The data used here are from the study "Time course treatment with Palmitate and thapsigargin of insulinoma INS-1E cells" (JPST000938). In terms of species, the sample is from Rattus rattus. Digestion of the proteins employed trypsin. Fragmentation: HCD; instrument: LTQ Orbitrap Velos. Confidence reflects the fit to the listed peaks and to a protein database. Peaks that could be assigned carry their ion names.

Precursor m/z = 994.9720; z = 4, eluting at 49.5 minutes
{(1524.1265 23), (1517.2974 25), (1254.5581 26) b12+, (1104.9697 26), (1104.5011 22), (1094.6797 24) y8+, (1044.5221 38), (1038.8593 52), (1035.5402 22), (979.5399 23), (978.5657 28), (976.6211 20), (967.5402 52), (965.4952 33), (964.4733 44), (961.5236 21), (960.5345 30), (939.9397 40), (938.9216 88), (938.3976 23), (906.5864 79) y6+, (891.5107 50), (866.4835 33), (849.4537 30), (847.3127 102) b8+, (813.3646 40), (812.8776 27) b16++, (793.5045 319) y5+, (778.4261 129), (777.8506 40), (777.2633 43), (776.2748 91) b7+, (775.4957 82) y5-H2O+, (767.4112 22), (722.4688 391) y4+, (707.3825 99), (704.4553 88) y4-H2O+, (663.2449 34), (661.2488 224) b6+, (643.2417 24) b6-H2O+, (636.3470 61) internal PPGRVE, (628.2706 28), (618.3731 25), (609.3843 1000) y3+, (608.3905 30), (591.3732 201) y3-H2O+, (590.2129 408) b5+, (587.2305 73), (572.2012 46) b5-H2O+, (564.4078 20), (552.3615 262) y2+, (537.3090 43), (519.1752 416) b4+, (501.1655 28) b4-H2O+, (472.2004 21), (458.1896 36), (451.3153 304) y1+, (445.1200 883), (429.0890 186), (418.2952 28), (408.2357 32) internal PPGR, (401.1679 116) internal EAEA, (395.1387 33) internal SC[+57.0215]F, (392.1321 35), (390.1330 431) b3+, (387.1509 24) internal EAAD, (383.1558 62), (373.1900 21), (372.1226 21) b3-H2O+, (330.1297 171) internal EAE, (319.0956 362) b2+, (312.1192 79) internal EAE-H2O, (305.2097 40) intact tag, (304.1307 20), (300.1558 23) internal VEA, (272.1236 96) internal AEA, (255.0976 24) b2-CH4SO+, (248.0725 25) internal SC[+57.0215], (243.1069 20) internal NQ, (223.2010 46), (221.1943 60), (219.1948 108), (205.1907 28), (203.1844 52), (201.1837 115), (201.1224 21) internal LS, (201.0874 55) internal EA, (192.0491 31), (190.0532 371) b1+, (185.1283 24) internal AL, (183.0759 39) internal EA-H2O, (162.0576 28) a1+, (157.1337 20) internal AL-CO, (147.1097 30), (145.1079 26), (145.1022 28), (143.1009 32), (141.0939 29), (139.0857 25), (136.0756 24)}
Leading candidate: [+42.0106]-M[+15.9949]EAEAADAPPGRVEAALSC[+57.0215]FSFNQDC[+57.0215]TSLAIGTK[+304.2054], probability 99%
Mods: acetylation on the N-terminus, oxidation on M1, carbamidomethylation on C19, carbamidomethylation on C26 and an iTRAQ 8-plex tag on K34; Chemical formula: C161[13C]7H266N45[15N]O59S3; Error: -0.2 ppm; Backbone bonds with an ion: 17 of 33; Observed mass: 3975.859 Da; Order taken from the database: P9-R12, V13-A16, L17-C26, T27-S28